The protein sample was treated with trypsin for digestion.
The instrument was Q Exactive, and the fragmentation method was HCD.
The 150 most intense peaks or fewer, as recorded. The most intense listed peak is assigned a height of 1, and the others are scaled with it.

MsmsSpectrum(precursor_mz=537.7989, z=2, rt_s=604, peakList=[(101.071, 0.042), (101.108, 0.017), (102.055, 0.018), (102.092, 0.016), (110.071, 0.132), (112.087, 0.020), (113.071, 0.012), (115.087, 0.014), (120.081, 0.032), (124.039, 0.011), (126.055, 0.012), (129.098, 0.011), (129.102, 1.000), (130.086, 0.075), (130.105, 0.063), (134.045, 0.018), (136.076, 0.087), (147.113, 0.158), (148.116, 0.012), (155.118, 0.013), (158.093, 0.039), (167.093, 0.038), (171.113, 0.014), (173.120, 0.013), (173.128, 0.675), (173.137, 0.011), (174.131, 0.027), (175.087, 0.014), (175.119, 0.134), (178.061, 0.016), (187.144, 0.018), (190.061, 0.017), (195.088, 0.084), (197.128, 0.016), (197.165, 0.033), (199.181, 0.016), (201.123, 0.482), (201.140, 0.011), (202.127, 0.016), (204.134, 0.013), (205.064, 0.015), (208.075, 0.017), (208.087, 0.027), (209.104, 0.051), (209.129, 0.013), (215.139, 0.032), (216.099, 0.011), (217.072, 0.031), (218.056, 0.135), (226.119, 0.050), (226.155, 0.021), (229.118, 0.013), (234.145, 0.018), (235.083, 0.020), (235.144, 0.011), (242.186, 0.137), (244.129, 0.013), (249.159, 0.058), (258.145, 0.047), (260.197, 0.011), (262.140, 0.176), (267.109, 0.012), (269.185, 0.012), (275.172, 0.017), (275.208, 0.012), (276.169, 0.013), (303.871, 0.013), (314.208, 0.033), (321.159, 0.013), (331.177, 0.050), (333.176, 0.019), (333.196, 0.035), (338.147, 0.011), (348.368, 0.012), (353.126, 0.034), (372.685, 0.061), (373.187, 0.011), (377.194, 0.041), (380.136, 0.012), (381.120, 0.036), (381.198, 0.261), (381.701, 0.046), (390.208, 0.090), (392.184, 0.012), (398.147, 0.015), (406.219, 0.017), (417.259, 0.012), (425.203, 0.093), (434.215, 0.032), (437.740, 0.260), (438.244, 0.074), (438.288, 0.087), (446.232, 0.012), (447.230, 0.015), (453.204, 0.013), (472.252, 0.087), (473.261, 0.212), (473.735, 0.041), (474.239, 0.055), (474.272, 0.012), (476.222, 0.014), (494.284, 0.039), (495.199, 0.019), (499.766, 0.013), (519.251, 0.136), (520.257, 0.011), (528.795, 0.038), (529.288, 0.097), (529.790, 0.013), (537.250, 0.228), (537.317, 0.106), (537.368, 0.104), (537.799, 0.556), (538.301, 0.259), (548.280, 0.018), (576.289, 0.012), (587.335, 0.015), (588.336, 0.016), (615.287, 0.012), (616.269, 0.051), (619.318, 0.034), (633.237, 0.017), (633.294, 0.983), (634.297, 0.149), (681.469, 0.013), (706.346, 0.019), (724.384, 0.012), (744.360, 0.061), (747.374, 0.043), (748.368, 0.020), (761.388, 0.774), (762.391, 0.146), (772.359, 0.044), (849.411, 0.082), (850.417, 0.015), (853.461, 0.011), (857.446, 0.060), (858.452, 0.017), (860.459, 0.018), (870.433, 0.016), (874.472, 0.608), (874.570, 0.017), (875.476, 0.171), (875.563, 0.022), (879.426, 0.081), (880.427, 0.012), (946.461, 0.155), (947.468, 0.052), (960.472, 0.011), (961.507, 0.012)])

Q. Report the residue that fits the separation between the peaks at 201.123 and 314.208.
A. With a residue mass of 113.084, leucine or isoleucine (L/I) matches the gap of 113.085.

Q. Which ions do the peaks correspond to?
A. 101.108 (immonium K); 102.055 (immonium E); 112.087 (immonium R-NH3); 158.093 (y1-NH3); 173.128 (a2); 174.131 (a2 isotope); 175.119 (y1); 201.123 (b2); 202.127 (b2 isotope); 216.099 (internal NT); 242.186 (internal LK); 276.169 (y2); 314.208 (b3); 372.685 (y6-NH3++); 373.187 (y6-NH3++ isotope); 381.198 (y6++); 381.701 (y6++ isotope); 390.208 (y3); 437.740 (y7++); 438.244 (y7++ isotope); 494.284 (y8++); 519.251 (y4); 520.257 (y4 isotope); 528.795 (parent-H2O++); 529.288 (parent-NH3++); 529.790 (parent-NH3++ isotope); 537.799 (parent++); 538.301 (parent++ isotope); 615.287 (y5-H2O); 616.269 (y5-NH3); 633.294 (y5); 634.297 (y5 isotope); 744.360 (y6-NH3); 761.388 (y6); 762.391 (y6 isotope); 857.446 (y7-NH3); 858.452 (y7-NH3 isotope); 874.472 (y7); 875.476 (y7 isotope)

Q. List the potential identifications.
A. SLLKNENTR
Match confidence: near certain

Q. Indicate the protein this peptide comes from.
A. Signal transducer and activator of transcription 5A (STAT5A, P42229), residues 381 to 389; it is shared, with other genes numbering 1.